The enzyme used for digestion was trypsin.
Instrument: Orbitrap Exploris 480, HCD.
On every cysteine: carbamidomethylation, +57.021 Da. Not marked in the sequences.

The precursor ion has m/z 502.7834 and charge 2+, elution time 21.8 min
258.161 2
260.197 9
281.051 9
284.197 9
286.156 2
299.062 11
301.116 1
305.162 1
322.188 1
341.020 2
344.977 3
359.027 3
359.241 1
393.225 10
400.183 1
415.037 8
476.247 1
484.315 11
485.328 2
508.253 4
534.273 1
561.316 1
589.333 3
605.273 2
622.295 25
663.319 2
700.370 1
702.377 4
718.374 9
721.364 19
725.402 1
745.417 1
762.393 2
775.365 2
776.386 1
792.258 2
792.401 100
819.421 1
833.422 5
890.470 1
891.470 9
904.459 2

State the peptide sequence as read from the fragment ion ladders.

At charge 2+, a precursor m/z of 502.7834 gives a neutral mass of 1003.552 Da.

y series, C-terminal residue first, counted from water plus a proton (19.018):
y2 322.188: +303.170 = a gap (could be F + R, in either order)
y3 393.225: +71.037 = A
y4 508.253: +115.028 = D
y5 622.295: +114.042 = N
y6 721.364: +99.069 = V
y7 792.401: +71.037 = A
y8 891.470: +99.069 = V
Whole peptide (MH+) minus the last y ion: 113.09 = L/I

Putting the steps together: LVAVNDA<303.170>. This is not a full sequence. L is written for L/I.

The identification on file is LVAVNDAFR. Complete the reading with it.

The gap of 303.170 is FR, calculated 303.170.
Whole peptide: calculated 1003.545 Da, measured 1003.552.

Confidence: 90%
Identified fragments:
284.197 → b3
301.116 → int NDA
305.162 → y2-NH3
322.188 → y2
393.225 → y3
400.183 → int AVND
508.253 → y4
605.273 → y5-NH3
622.295 → y5
721.364 → y6
792.401 → y7
891.470 → y8